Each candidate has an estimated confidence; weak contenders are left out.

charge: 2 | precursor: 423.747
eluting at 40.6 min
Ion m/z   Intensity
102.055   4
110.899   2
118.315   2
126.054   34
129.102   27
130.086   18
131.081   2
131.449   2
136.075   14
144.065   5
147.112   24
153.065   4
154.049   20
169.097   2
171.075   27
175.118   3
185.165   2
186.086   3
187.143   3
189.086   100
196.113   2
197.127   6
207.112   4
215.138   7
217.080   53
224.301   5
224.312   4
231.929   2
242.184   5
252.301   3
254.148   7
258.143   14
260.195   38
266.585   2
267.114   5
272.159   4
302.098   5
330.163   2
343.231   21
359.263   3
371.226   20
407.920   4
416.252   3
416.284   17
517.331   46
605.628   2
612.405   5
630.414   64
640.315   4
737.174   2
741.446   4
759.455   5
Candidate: SEITGVIK
Probability: 0.90
Explained intensity: 71% | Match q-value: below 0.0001 | Precursor neutral mass: 845.479 Da | Residues whose order the peaks leave open: none
Identified fragments:
- 102.055: E immonium
- 129.102: y1-18
- 130.086: y1-17
- 147.112: y1
- 187.143: int. IT-28
- 189.086: a2
- 197.127: int. IT-18
- 215.138: int. IT
- 217.080: b2
- 242.184: y2-18
- 254.148: int. ITG-18
- 258.143: int. TGV
- 260.195: y2
- 272.159: int. ITG
- 330.163: b3
- 359.263: y3
- 371.226: y7-18(2+)
- 416.284: y4
- 517.331: y5
- 612.405: y6-18
- 630.414: y6
- 741.446: y7-18
- 759.455: y7

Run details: Proteolysis was carried out with trypsin. The mass spectrometer used was Q Exactive HF, with HCD as the fragmentation method.